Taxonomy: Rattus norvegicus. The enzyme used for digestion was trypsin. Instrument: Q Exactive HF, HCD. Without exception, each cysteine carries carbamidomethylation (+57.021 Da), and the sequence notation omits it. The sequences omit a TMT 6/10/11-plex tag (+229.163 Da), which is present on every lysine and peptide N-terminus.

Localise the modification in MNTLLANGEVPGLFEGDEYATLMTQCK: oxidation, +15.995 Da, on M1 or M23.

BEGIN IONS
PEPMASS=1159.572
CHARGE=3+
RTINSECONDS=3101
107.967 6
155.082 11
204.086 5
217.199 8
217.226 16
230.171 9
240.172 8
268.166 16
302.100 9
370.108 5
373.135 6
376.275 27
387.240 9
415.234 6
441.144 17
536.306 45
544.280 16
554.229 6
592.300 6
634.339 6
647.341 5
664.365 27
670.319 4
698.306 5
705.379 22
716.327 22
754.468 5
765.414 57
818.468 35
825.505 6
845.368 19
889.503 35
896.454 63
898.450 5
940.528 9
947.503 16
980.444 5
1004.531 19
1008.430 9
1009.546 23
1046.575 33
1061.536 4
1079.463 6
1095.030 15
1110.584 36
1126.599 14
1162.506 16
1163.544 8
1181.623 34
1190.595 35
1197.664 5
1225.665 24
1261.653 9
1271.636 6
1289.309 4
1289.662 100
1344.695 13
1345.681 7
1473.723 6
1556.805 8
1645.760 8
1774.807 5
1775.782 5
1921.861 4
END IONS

Putting the modification on M1 matches b5 at 818.468, y5 at 896.454 and y7 at 1110.584; putting it on M23 does not. Modified at M1: M[Oxidation]NTLLANGEVPGLFEGDEYATLMTQCK.

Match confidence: fairly high
Peak assignments: 155.082 is internal-PG, 230.171 is whole tag, 268.166 is internal-PGL, 302.100 is internal-EGD, 376.275 is y1, 415.234 is internal-PGLF, 536.306 is y2, 544.280 is internal-PGLFE, 592.300 is b3, 647.341 is y3-NH3, 664.365 is y3, 705.379 is b4, 754.468 is b5-CH4SO, 765.414 is y4, 818.468 is b5, 825.505 is b6-CH4SO, 889.503 is b6, 896.454 is y5, 1009.546 is y6, 1095.030 is y17(2+), 1110.584 is y7, 1181.623 is y8, 1271.636 is b10-NH3, 1344.695 is y9, 1473.723 is y10, 1645.760 is y12, 1774.807 is y13, 1921.861 is y14